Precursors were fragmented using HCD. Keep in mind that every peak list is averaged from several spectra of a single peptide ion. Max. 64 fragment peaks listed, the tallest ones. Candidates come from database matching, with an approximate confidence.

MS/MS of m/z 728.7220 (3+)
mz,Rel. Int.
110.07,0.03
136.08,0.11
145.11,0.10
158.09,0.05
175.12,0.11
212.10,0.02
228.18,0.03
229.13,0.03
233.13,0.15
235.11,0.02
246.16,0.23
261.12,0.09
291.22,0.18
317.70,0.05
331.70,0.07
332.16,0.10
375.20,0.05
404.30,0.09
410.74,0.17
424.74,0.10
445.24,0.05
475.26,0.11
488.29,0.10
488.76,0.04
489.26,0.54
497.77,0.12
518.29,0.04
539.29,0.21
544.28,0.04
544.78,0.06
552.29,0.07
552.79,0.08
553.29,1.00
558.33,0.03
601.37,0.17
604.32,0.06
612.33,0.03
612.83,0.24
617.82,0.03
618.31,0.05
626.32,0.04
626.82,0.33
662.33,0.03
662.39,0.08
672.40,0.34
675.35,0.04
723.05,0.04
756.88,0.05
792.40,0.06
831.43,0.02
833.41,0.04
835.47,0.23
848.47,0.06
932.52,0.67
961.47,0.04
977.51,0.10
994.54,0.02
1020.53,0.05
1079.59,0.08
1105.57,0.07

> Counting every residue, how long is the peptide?
The peptide has 15 residues.

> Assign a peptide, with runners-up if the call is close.
(+144.10)-MNK(+144.10)WEQFPYALLEAR, probability 0.99

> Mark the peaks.
b6^2 553.29; y8 932.52; b5^2 489.26; y6 672.40; b7^2 626.82; y7 835.47; y2 246.16; y5 601.37; int PY-28 233.13; y1 175.12; imm(Y) 136.08; b4^2 424.74; int PYA 332.16; tag ion 145.11; b5 977.51; y4 488.29; int PY 261.12; y9 1079.59; b3 662.39; b3^2 331.70; b6 1105.57; b10^2 792.40; b4 848.47; b6-17^2 544.78; b9^2 756.88; y1-17 158.09; y3 375.20; b7-17^2 618.31; int PYAL 445.24; b6-18^2 544.28; b8^2 675.35; parent-17^3 723.05; y2-17 229.13; int PYALL 558.33; b7-18^2 617.82; int YA 235.11

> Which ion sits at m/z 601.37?
m/z: 601.37 | Ion: y5 | Description: the last 5 residues (LLEAR), charge 1+